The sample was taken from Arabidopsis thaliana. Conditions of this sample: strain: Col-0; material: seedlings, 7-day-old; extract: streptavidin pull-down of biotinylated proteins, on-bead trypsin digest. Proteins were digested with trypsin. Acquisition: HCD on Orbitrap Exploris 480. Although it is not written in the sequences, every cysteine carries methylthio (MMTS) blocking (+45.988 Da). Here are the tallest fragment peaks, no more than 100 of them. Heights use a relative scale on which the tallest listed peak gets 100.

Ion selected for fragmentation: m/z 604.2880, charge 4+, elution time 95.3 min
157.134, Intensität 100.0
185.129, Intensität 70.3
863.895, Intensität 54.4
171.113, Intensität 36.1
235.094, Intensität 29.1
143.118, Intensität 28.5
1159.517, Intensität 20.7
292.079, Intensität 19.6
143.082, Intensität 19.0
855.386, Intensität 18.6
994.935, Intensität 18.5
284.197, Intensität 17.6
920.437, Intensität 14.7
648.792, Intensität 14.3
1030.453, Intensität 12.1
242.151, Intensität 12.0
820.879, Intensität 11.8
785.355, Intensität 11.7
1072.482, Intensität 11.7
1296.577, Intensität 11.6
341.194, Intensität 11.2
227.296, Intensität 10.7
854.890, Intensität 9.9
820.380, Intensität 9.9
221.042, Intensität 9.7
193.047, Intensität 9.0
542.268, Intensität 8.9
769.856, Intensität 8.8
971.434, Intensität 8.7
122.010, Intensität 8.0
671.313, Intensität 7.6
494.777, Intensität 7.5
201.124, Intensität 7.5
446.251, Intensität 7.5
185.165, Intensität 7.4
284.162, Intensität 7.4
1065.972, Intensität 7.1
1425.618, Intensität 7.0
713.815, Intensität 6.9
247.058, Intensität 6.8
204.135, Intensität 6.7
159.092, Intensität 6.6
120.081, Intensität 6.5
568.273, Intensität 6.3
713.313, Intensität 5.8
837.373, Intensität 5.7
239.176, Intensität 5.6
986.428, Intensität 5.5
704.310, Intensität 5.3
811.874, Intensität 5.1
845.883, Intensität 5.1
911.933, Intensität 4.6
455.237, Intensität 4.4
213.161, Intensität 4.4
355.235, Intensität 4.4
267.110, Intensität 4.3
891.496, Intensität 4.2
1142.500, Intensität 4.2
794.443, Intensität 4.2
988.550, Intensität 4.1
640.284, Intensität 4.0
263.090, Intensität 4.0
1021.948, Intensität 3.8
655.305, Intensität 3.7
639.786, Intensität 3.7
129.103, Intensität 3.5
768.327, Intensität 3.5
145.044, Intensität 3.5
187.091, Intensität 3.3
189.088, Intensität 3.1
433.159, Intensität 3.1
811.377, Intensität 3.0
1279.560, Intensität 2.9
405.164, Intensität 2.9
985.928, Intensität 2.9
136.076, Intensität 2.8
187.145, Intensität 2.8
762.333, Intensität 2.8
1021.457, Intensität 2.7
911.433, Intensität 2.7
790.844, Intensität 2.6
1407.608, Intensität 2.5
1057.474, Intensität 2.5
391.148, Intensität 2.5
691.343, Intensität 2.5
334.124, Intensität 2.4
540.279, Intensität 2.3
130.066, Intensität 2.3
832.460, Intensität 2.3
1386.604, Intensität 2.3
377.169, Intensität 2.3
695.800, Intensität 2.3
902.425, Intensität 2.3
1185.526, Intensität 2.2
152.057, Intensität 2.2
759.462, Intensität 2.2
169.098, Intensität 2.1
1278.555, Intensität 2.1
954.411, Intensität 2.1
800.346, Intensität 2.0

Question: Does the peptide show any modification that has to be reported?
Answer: No modification to report.

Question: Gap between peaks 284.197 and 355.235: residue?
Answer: Subtraction gives 71.038, which matches the residue mass of alanine (A) (71.037).

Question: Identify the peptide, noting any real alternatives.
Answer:
  ALVAACISTIEHSTWNESNHGK [0.99]

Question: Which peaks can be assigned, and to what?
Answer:
129.10 y1-H2O
143.08 int. AA
143.12 int. VA-CO
157.13 a2
159.09 immonium W
171.11 int. VA
185.13 b2
185.17 int. LV-CO
189.09 int. ST
193.05 int. AC-CO
201.12 int. IS
204.14 y2
213.16 int. LV
221.04 int. AC
235.09 int. CI-CO
242.15 int. VAA
263.09 int. CI
267.11 int. EH
284.20 b3
292.08 int. AAC
334.12 int. ACI
341.19 y3
355.24 b4
391.15 int. VAAC
405.16 int. AACI
455.24 y4
542.27 y5
639.79 y11-H2O++
640.28 y11-H2O++ isotope
648.79 y11++
671.31 y6
704.31 y12-H2O++
713.31 y12++
713.82 y12++ isotope
768.33 y7-NH3
769.86 y13++
785.36 y7
811.38 y14-H2O++
811.87 y14-H2O++ isotope
820.38 y14++
820.88 y14++ isotope
854.89 y15-H2O++
855.39 y15-NH3++
863.90 y15++
911.43 y16-H2O++
911.93 y16-H2O++ isotope
920.44 y16++
954.41 y8-NH3
971.43 y8
985.93 y17-H2O++
986.43 y17-NH3++
994.94 y17++
1021.46 y18-H2O++
1021.95 y18-NH3++
1030.45 y18++
1065.97 y19++
1072.48 y9
1159.52 y10
1278.56 y11-H2O
1279.56 y11-H2O isotope
1296.58 y11
1407.61 y12-H2O
1425.62 y12

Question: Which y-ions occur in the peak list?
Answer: y2, y3, y4, y5, y6, y7, y8, y9, y10, y11, y12, y13, y14, y15, y16, y17, y18 and y19.

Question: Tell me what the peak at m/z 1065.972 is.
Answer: The annotation at m/z 1065.972 is y19++, which stands for the last 19 residues (AACISTIEHSTWNESNHGK), charge 2+.

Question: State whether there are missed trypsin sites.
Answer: No missed sites.